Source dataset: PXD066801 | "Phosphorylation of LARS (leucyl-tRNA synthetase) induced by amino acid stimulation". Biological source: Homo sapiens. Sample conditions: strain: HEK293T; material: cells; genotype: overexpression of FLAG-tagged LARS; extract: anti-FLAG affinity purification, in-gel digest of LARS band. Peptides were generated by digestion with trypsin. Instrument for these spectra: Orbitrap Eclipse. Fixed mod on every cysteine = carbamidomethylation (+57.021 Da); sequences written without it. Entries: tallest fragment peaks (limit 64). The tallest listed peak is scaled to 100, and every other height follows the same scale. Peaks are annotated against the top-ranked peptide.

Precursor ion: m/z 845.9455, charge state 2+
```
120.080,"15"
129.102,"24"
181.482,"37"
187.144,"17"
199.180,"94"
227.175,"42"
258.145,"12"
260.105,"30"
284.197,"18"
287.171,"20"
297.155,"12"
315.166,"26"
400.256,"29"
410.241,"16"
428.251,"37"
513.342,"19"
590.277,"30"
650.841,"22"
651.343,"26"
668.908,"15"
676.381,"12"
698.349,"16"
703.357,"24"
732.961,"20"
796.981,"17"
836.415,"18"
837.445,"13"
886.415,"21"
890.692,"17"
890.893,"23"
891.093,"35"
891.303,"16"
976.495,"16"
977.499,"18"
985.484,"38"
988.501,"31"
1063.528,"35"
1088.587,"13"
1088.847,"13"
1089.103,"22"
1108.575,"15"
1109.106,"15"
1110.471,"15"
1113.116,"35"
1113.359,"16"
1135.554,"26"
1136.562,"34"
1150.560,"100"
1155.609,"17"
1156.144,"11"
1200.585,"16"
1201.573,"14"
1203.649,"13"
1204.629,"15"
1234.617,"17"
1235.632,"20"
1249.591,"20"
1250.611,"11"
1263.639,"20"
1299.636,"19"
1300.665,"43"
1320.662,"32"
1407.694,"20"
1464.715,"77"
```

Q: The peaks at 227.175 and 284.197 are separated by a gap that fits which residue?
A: It works out to 57.022, which fits glycine (G) (residue mass 57.021).

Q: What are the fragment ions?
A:
- y5, 590.277
- y6, 703.357
- y9, 976.495
- y10, 1063.528
- y11, 1150.560
- y12, 1263.639
- y13, 1320.662
- y14, 1407.694
- y15, 1464.715
- b2, 227.175
- b3, 284.197
- b5, 428.251
- b5-H2O, 410.241
- a2, 199.180
- a5, 400.256
- int(LGS), 258.145
- int(LGSG), 315.166
- imm(F), 120.080
- y9 isotope, 977.499

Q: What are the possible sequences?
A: ILGSGISSSSVLHGMVF 0.99

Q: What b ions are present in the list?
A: b2, b3 and b5.

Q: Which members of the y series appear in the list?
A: y5, y6, y9, y10, y11, y12, y13, y14 and y15.

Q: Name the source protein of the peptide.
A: T-complex protein 1 subunit theta (CCT8, P50990), residues 207 to 223.

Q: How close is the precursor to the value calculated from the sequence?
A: Calculated m/z: 845.9453; error: +0.3 ppm.